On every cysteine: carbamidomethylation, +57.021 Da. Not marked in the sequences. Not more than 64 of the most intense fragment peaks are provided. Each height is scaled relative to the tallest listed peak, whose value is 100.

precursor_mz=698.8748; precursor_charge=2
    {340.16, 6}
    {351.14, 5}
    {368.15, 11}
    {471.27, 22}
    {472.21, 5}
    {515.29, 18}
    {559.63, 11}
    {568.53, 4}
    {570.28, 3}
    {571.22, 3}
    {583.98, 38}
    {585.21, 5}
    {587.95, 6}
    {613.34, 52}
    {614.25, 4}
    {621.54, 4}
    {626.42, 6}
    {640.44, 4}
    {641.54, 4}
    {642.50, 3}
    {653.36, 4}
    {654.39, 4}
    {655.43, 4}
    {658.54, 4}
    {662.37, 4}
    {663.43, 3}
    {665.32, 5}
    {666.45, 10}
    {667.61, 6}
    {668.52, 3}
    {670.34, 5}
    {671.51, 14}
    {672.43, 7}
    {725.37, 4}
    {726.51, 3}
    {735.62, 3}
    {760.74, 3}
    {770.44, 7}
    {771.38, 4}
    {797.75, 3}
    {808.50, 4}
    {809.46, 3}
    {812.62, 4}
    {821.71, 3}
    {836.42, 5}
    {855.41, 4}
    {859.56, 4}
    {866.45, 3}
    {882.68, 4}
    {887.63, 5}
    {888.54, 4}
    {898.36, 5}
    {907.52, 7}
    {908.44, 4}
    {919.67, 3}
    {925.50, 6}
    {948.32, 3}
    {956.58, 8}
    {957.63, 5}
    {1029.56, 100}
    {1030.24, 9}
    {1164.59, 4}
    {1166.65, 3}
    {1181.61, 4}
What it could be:
  NDPIGEVSIPLN[Deamidated]K: 0.50
  NDPIGEVSIPLNK selected as M+1: 0.20
Annotated peaks (first sequence): 626.42 = b6; 725.37 = b7 +V; 925.50 = b9 +SI; 654.39 = y6-H2O; 907.52 = b9-H2O

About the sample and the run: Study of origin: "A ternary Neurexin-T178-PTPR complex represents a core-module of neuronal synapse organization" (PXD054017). Species in the dataset: Mus musculus and Rattus norvegicus. Conditions of this sample: material: brain membrane fraction; treatment: affinity purification with anti-NRX1-3; method: Orbitrap Elite, CID top10. Protein cleavage by trypsin. Fragmentation: CID. Low-resolution MS/MS; allow 0.5 m/z on fragment masses.